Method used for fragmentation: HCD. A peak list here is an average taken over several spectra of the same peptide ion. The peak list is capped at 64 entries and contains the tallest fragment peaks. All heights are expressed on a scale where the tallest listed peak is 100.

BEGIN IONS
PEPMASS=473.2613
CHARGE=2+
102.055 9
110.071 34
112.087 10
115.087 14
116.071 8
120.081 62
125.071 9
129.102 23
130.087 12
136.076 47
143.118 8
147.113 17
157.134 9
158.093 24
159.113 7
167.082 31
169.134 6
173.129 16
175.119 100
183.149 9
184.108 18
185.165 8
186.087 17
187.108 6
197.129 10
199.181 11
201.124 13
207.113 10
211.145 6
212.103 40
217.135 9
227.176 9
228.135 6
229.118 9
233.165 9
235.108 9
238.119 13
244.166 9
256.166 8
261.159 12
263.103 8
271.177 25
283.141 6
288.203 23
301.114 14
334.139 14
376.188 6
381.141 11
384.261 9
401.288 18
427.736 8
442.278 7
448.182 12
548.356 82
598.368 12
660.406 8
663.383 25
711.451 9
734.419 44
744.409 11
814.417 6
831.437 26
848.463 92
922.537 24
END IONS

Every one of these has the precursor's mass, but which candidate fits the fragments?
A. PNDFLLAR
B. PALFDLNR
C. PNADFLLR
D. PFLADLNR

C. Totals of matched b and y ions: 4 for A, 2 for B, 9 for C and 2 for D.

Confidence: very high
Explained peaks: 175.119 y1 | 288.203 y2 | 401.288 y3 | 548.356 y4 | 663.383 y5 | 734.419 y6 | 848.463 y7 | 212.103 b2 | 283.141 b3 | 158.093 y1-NH3 | 271.177 y2-NH3 | 384.261 y3-NH3 | 831.437 y7-NH3 | 381.141 b4-NH3 | 184.108 a2 | 186.087 internal NA | 199.181 internal LL-CO | 227.176 internal LL | 233.165 internal FL-CO | 235.108 internal DF-CO | 261.159 internal FL | 263.103 internal DF | 301.114 internal NAD | 334.139 internal ADF | 376.188 internal DFL | 448.182 internal NADF | 112.087 R-NH3 immonium | 120.081 F immonium